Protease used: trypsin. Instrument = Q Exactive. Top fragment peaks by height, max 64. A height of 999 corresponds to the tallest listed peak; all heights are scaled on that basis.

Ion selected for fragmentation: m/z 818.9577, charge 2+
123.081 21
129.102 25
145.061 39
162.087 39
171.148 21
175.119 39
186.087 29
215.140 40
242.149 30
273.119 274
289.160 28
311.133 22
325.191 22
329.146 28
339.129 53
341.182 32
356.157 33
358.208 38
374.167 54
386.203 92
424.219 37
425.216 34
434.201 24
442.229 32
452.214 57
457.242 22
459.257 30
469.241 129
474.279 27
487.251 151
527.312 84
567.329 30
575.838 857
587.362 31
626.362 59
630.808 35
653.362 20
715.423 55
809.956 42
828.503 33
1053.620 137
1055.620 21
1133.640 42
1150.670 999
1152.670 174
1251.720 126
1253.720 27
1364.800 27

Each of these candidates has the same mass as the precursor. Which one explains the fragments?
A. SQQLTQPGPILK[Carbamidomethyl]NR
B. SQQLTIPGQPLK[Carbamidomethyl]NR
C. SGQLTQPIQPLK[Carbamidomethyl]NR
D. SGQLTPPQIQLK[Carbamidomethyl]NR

D, sequence SGQLTPPQIQLK[Carbamidomethyl]NR. b and y ions matched: 5 for A, 5 for B, 13 for C and 17 for D.

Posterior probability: 90%
Labelled peaks: b2 at 145.061; y1 at 175.119; int. GQ at 186.087; int. LT at 215.140; int. QL at 242.149; b3 at 273.119; y2 at 289.160; a4 at 358.208; b4 at 386.203; int. TPPQ at 424.219; a5 at 459.257; b5-H2O at 469.241; y3 at 474.279; b5 at 487.251; y8++ at 527.312; y9-NH3++ at 567.329; y9++ at 575.838; y4 at 587.362; y10++ at 626.362; y5 at 715.423; parent-H2O++ at 809.956; y6 at 828.503; y8 at 1053.620; y9-NH3 at 1133.640; y9 at 1150.670; y10 at 1251.720; y11 at 1364.800